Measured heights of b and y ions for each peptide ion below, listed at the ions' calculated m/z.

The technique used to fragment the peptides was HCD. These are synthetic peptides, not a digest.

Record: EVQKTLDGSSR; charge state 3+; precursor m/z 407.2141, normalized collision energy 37
175.095|1% y3^2
175.119|36% y1
229.118|3% b2
262.151|19% y2
349.183|12% y3
406.204|100% y4
432.233|3% y8^2
479.746|1% b9^2
521.231|60% y5
586.320|1% b5
634.315|19% y6
735.363|28% y7
863.458|2% y8

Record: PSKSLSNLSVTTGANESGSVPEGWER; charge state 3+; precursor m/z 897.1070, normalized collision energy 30
157.097|1% b3^2
175.119|6% y1
185.092|3% b2
304.162|3% y2
313.187|5% b3
387.182|17% y6^2
400.219|1% b4
436.717|1% y7^2
513.303|2% b5
547.262|14% y4
600.335|2% b6
672.362|1% b14^2
676.305|5% y5
714.378|5% b7
729.383|5% b15^2
773.358|100% y6
793.905|5% b16^2
827.462|9% b8
837.421|2% b17^2
865.931|3% b18^2
872.426|10% y7
888.413|2% y17^2
909.447|1% b19^2
914.494|5% b9
959.458|10% y8
1013.563|8% b10
1016.480|26% y9
1103.512|32% y10
1114.610|4% b11
1232.554|10% y11
1343.717|3% b14
1346.597|10% y12
1417.634|1% y13
1474.656|5% y14
1575.703|1% y15

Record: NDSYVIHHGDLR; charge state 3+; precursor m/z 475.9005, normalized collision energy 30
175.119|9% y1
230.077|48% b2
288.203|100% y2
299.159|19% y5^2
317.109|7% b3
367.688|41% y6^2
403.230|2% y3
424.230|64% y7^2
460.251|23% y4
473.764|69% y8^2
555.296|61% y9^2
569.749|2% b10^2
597.310|40% y5
598.812|89% y10^2
656.326|38% y11^2
734.369|21% y6
847.453|11% y7
946.522|3% y8

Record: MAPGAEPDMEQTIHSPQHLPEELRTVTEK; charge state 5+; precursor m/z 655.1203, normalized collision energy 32
147.113|21% y1
203.085|22% b2
276.155|2% y2
377.203|6% y3
401.219|7% y10^3
423.756|16% y7^2
428.196|2% b5
438.914|2% y11^3
484.600|4% y12^3
488.277|3% y8^2
552.798|5% y9^2
559.637|6% y14^3
588.648|6% y15^3
601.325|100% y10^2
634.334|23% y16^3
654.292|5% b7
657.867|15% y11^2
672.029|8% y17^3
705.711|16% y18^3
726.396|13% y12^2
748.397|10% y19^3
791.412|11% y20^3
835.092|5% y21^3
838.952|16% y14^2
882.468|12% y15^2
905.785|15% y23^3
950.997|12% y16^2
1201.642|30% y10

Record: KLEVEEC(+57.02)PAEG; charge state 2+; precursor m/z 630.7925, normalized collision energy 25
205.082|15% y2
242.186|2% b2
276.119|2% y3
364.695|1% b6^2
371.229|9% b3
373.172|43% y4
444.710|21% b7^2
470.297|19% b4
493.237|21% b8^2
528.755|33% b9^2
533.202|13% y5
593.276|26% b10^2
599.340|11% b5
662.245|2% y6
728.383|19% b6
791.288|3% y7
888.413|100% b7
890.356|1% y8
985.466|1% b8
1019.399|1% y9
1056.503|62% b9